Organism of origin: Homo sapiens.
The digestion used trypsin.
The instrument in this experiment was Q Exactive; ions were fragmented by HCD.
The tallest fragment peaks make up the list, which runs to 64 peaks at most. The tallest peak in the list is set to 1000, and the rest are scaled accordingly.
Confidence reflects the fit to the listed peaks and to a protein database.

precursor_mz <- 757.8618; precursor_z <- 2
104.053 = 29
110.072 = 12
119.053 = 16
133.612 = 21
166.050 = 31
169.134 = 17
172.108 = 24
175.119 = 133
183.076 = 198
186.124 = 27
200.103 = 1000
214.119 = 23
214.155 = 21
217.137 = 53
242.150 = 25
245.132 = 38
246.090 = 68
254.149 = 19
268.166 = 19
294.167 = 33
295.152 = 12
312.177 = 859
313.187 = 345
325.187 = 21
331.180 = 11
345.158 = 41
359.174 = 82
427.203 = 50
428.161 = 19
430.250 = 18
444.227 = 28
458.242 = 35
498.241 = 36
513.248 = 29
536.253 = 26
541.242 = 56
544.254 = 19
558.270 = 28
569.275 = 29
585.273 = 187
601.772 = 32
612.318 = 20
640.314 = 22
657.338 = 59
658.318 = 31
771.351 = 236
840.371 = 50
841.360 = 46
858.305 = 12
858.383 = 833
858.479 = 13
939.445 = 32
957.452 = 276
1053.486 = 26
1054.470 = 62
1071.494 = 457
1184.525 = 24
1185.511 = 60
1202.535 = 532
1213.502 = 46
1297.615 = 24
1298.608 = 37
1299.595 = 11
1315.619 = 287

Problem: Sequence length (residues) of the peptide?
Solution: Length: 13 residues.

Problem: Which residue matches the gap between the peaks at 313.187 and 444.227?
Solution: The observed gap, 131.040, agrees with the residue mass of methionine (M), 131.040.

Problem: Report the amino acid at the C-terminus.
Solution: Arginine, written R.

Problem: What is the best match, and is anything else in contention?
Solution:
- AQIMNVSWSADHR, probability 99%

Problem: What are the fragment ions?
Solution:
m/z 175.119: y(1) +R
m/z 312.177: y(2) +H
m/z 427.203: y(3) +D
m/z 498.241: y(4) +A
m/z 585.273: y(5) +S
m/z 771.351: y(6) +W
m/z 858.383: y(7) +S
m/z 957.452: y(8) +V
m/z 1071.494: y(9) +N
m/z 536.253: y(9) 2+
m/z 1202.535: y(10) +M
m/z 601.772: y(10) 2+
m/z 1315.619: y(11) +I
m/z 658.318: y(11) 2+
m/z 200.103: b(2) +AQ
m/z 313.187: b(3) +I
m/z 444.227: b(4) +M
m/z 558.270: b(5) +N
m/z 657.338: b(6) +V
m/z 294.167: y(2)-H2O
m/z 295.152: y(2)-NH3
m/z 840.371: y(7)-H2O
m/z 841.360: y(7)-NH3
m/z 939.445: y(8)-H2O
m/z 1053.486: y(9)-H2O
m/z 1054.470: y(9)-NH3
m/z 1184.525: y(10)-H2O
m/z 1185.511: y(10)-NH3
m/z 1297.615: y(11)-H2O
m/z 183.076: b(2)-NH3
m/z 541.242: b(5)-NH3
m/z 640.314: b(6)-NH3
m/z 172.108: a(2)
m/z 186.124: internal NV-CO
m/z 214.119: internal NV
m/z 214.155: internal QI-CO
m/z 217.137: internal IM-CO
m/z 242.150: internal QI
m/z 245.132: internal IM
m/z 246.090: internal MN
m/z 345.158: internal MNV
m/z 359.174: internal IMN
m/z 458.242: internal IMNV
m/z 104.053: immonium M
m/z 110.072: immonium H
m/z 1298.608: y(11)-H2O iso1

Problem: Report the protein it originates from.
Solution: Lipoamide acyltransferase component of branched-chain alpha-keto acid dehydrogenase complex, mitochondrial (DBT, P11182), residues 441 to 453.